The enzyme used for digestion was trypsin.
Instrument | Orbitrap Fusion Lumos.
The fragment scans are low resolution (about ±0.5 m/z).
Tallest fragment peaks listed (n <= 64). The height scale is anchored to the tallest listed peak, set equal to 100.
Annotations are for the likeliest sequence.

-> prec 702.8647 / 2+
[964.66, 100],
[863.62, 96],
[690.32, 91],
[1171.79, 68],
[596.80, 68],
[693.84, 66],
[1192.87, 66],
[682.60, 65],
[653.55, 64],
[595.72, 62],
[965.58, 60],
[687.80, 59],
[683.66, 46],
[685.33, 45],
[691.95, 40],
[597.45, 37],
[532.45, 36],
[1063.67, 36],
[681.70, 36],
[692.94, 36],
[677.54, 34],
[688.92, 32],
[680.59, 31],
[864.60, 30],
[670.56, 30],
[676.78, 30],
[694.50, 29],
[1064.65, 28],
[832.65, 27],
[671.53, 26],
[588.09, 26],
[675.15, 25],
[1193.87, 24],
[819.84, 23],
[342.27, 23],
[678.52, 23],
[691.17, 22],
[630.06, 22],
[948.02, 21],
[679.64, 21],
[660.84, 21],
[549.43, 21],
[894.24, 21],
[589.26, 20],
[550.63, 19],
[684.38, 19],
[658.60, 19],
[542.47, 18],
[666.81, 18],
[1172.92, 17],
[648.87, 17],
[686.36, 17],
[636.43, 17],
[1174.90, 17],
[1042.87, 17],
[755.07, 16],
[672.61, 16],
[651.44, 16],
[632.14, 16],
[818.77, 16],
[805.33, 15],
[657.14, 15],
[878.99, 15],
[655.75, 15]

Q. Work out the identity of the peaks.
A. 549.43 = y5 | 677.54 = y6 +K | 863.62 = y8 +GE | 964.66 = y9 +T | 1063.67 = y10 +V | 1192.87 = y11 +E | 653.55 = y12++ +I | 342.27 = b3 +VIE | 542.47 = b5 +VT | 1042.87 = b10 | 1171.79 = b11 +E | 532.45 = y10++ or y5-NH3 | 693.84 = precursor-H2O++ | 864.60 = y8 13C | 965.58 = y9 13C | 1064.65 = y10 13C | 1172.92 = b11 13C | 1193.87 = y11 13C

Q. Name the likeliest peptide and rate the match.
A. VIEVTGEKGEESK
Est. probability: 0.99
Not ruled out: none